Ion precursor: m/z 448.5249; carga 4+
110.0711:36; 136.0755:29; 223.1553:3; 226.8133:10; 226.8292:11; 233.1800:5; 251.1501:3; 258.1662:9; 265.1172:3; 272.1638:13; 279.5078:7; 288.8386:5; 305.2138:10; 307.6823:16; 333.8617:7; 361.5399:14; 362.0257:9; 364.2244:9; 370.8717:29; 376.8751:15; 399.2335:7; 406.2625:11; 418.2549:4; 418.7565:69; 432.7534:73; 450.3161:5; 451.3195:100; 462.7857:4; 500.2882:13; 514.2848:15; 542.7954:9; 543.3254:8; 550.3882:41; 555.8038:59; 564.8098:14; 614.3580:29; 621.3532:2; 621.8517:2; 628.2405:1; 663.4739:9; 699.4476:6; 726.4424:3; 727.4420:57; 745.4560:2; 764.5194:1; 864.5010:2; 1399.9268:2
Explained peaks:
451.3195  y1 +K[+304.2071]
550.3882  y2 +V
663.4739  y3 +L
764.5194  y4 +T
406.2625  b1 +[+304.2071]-T
543.3254  b2 +H
272.1638  b2++
614.3580  b3 +A
307.6823  b3++
727.4420  b4 +L
364.2244  b4++
864.5010  b5 +H
432.7534  b5++
288.8386  b5+++
514.2848  b6++ +Y
564.8098  b7++ +T
376.8751  b7+++
621.3532  b8++ +L
555.8038  b7-H2O++
699.4476  a4
223.1553  LH-CO internal
251.1501  LH internal
265.1172  YT internal
110.0711  Imm-H
136.0755  Imm-Y
305.2138  whole tag
621.8517  b8++ isotope
Leading candidate: [+304.2071]-THALHYTLVK[+304.2071] (almost certain)
Molecular formula: C71[13C]14H137N17[15N]4O20
Precursor error: +0.3 ppm
Explained intensity: 72%
Bond coverage: 9 of 9

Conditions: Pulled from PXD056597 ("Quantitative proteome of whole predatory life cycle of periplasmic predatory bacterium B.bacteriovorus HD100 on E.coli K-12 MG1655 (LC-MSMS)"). The sample comes from Bdellovibrio bacteriovorus HD100. Recorded for this sample: strain: HD100 and K-12 MG1655; material: cell pellet; genotype: wild type; medium: Ca/HEPES buffer. The sample was digested using trypsin. The instrument was Orbitrap Fusion Lumos.